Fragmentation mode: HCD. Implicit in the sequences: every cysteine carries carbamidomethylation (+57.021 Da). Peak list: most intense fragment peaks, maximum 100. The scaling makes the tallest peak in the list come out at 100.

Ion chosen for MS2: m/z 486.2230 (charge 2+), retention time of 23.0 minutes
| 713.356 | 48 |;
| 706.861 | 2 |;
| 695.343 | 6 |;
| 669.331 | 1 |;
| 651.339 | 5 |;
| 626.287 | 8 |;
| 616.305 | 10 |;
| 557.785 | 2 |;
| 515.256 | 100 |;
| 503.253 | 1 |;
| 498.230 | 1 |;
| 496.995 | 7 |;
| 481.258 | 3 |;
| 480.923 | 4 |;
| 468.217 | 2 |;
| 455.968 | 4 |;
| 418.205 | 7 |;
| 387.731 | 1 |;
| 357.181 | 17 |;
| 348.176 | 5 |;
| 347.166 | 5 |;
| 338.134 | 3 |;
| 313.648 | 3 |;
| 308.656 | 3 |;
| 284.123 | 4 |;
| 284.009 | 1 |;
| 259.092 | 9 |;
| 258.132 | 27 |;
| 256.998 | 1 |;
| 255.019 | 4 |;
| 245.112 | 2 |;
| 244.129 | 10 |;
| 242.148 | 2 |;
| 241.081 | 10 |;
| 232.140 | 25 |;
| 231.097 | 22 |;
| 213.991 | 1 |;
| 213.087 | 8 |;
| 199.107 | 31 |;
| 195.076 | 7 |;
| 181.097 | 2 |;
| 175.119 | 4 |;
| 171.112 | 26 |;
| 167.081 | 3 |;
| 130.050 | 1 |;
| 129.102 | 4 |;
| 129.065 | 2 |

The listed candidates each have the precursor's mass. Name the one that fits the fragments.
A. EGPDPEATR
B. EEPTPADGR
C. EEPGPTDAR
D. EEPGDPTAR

Best fit: B
Match counts for b and y ions: 2 for A, 11 for B, 6 for C and 6 for D.

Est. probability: 99%
Annotated peaks: 515.26 [y(5)], 713.36 [y(7)], 199.11 [internal PT], 258.13 [y(5)^2], 171.11 [internal PT-CO], 232.14 [y(2)], 231.10 [a(2)], 357.18 [y(7)^2], 241.08 [b(2)-H2O], 616.31 [y(6)], 259.09 [b(2)], 418.21 [y(4)], 695.34 [y(7)-H2O], 347.17 [y(3)], 348.18 [y(7)-H2O^2], 175.12 [y(1)], 284.12 [internal PAD], 308.66 [y(6)^2], 338.13 [b(3)-H2O], 181.10 [internal PT-H2O], 498.23 [y(5)-NH3]